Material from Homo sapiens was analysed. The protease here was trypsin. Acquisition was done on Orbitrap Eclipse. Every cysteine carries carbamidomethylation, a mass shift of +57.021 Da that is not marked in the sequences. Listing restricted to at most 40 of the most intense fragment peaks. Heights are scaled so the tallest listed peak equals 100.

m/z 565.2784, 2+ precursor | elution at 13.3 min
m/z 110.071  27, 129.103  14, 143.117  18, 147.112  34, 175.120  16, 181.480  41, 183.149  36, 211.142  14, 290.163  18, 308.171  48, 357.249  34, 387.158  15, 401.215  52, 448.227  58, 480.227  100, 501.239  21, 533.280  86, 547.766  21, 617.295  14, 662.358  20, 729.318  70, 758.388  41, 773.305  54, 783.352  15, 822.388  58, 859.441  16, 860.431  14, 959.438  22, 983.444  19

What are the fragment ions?
y8(2+) at 480.227; parent-CH4SO(2+) at 533.280; y7 at 822.388; y8-CH4SO(2+) at 448.227; b7 at 773.305; b3 at 308.171; y7-CH4SO at 758.388; PI-CO internal at 183.149; y1 at 147.112; y3 at 357.249; imm H at 110.071; y8 at 959.438; y6 at 662.358; b9 at 983.444; a2 at 143.117; b3-H2O at 290.163; b7(2+) at 387.158; y1-H2O at 129.103; PI internal at 211.142

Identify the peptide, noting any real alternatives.
GLHCTGM(ox)PIK (prob. 0.99)

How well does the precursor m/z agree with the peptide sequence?
That is an error of +0.2 ppm, since the calculated m/z is 565.2783.

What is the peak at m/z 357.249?
The peak at m/z 357.249 is assigned to y3, which represents the last 3 residues (PIK), charge 1+.

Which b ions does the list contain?
b3, b7 and b9.

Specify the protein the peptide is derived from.
Leucine--tRNA ligase, cytoplasmic (LARS1, Q9P2J5), residues 89 to 98.